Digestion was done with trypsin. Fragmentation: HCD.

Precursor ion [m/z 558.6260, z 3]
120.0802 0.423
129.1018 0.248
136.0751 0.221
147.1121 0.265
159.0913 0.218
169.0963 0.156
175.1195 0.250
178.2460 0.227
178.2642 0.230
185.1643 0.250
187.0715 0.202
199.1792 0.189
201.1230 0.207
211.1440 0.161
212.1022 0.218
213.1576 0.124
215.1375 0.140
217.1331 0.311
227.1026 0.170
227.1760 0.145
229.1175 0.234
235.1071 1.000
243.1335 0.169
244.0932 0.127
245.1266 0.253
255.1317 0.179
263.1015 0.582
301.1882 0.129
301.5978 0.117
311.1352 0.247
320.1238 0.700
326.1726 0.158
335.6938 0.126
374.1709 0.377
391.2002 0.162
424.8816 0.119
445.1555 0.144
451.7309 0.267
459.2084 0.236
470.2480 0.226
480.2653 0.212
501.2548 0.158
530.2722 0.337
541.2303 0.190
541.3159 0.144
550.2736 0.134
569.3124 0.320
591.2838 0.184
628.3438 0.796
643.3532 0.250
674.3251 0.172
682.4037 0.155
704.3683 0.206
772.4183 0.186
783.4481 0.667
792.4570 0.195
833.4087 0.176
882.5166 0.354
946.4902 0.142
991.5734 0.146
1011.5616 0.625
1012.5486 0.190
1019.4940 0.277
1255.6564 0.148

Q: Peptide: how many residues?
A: Number of residues: 15.

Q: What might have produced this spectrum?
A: DFGVPFEVTIVSAHR [high]

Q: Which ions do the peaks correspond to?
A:
imm F: 120.0802
y1: 175.1195
a2: 235.1071
b2: 263.1015
b3: 320.1238
int PFE: 374.1709
y4: 470.2480
y5: 569.3124
y11++: 628.3438
y6: 682.4037
y7: 783.4481
y8: 882.5166
y9: 1011.5616